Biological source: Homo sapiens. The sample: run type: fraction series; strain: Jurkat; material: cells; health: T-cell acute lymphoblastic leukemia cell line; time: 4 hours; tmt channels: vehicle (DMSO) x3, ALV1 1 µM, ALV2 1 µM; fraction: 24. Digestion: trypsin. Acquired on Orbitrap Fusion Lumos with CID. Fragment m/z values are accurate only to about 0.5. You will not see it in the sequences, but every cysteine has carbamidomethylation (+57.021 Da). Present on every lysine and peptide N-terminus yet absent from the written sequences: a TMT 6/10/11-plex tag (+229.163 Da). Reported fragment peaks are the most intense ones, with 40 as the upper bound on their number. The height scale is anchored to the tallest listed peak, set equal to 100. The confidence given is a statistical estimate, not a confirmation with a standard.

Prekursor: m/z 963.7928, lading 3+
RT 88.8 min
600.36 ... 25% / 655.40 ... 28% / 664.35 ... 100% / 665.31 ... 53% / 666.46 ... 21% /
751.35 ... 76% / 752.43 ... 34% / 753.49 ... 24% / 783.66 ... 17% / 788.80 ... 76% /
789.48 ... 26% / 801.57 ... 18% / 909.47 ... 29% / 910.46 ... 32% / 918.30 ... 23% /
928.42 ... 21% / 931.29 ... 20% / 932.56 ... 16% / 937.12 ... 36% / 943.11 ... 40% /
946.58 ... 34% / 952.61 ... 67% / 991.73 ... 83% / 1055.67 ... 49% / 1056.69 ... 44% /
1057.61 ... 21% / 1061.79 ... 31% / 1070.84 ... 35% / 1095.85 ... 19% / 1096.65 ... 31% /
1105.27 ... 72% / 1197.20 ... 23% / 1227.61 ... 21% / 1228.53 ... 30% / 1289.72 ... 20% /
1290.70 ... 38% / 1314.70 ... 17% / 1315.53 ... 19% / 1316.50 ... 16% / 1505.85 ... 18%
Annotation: 655.40 (b(5)), 664.35 (y(6)), 665.31 (y(6) isotope), 751.35 (y(7)), 752.43 (y(7) isotope), 783.66 (b(7)), 788.80 (b(15)++), 909.47 (y(9)), 918.30 (y(18)++), 1055.67 (b(10)), 1227.61 (y(12)), 1289.72 (b(12)), 1314.70 (y(13))
Best match: AAGLLGANSASFSQASGNM[Oxidation]GTSPSSM[Oxidation]AR [fairly high]
PTMs: oxidation on M19 and oxidation on M26
Molecular formula: C114[13C]4H194N35[15N]O44S2
Share of listed intensity explained: 39%
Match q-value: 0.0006
Protein: Decreased expression in renal and prostate cancer protein (DERPC, P0CG12)
Precursor neutral mass: 2888.357 Da